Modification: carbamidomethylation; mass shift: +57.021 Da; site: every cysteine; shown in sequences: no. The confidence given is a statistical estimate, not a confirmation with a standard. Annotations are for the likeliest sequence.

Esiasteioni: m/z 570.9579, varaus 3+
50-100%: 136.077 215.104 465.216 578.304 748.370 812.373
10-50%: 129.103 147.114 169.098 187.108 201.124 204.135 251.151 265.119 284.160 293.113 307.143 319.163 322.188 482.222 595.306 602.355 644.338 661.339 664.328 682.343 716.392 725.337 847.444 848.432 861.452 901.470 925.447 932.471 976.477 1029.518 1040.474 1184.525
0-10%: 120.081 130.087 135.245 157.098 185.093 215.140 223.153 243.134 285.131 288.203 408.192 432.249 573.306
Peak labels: 129.103 y1-H2O, 130.087 y1-NH3, 147.114 y1, 187.108 y2-NH3, 204.135 y2, 223.153 a2, 251.151 b2, 319.163 y3, 322.188 b3, 432.249 y4, 482.222 b4, 595.306 b5, 602.355 y6, 664.328 b6-H2O, 682.343 b6, 716.392 y7, 932.471 y9, 1029.518 y10
Candidates:
- LHACISPSENGLIN[+0.9840]GK, confident
PTMs: deamidation on N14
Molecular formula: C72H119N21O25S
Precursor mass error: +6.5 ppm
Matched intensity: 26%
Bonds covered: 12 of 15
Observed mass: 1709.852 Da
Residues the ladder does not order: L1-H2, S8-E9, G11-L12

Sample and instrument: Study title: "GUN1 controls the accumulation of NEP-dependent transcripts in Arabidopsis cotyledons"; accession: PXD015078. The material is from Arabidopsis thaliana. The sample: strain: Col-0; genotype: wild type; material: seedlings (cotyledons); treatment: lincomycin; time: 6 days after sowing; extract: soluble protein fraction. The proteins were cleaved with trypsin. MS used: Q Exactive.